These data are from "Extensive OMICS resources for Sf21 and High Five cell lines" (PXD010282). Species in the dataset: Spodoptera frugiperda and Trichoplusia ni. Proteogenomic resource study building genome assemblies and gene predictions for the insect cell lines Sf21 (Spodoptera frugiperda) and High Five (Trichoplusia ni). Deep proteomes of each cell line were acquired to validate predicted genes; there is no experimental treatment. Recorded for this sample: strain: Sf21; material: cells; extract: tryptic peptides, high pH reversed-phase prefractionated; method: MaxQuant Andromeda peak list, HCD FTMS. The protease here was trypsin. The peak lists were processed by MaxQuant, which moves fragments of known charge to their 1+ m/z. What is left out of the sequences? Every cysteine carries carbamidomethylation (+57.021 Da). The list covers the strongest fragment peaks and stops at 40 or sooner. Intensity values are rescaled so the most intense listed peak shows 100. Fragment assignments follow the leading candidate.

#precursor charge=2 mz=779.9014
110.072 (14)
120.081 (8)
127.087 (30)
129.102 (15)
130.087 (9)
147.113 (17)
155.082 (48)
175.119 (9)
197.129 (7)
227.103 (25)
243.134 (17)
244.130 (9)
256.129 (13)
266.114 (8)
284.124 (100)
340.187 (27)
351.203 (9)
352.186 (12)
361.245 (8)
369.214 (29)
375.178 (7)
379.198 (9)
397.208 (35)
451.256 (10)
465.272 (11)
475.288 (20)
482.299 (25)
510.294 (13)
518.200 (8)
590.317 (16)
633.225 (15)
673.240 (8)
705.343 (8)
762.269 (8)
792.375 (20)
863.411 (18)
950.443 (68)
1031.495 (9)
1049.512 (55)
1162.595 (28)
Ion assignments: y1 +K 147.113, y3 +TI 361.245, y4 +N 475.288, y5 +D 590.317, y6 +D 705.343, y7 +S 792.375, y8 +A 863.411, y9 +S 950.443, y10 +V 1049.512, y11 +L 1162.595, b2 +GP 155.082, b3 +E 284.124, b4 +L 397.208, b5 +L 510.294, y1-H2O 129.102, y1-NH3 130.087, y10-H2O 1031.495, b3-H2O 266.114, b4-H2O 379.198, a2 127.087, a3 256.129, a4 369.214, a5 482.299, internal PE 227.103, internal EL 243.134, internal PEL 340.187
Hits:
- GPELLVSASDDNTIK	99%
Calculated monoisotopic mass: 1557.7886 Da | Mass error: -0.2 ppm | Cleavages seen: 12 of 14 | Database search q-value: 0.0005 | Observed mass: 1557.788 Da | Residues the ladder does not order: G1-P2, T13-I14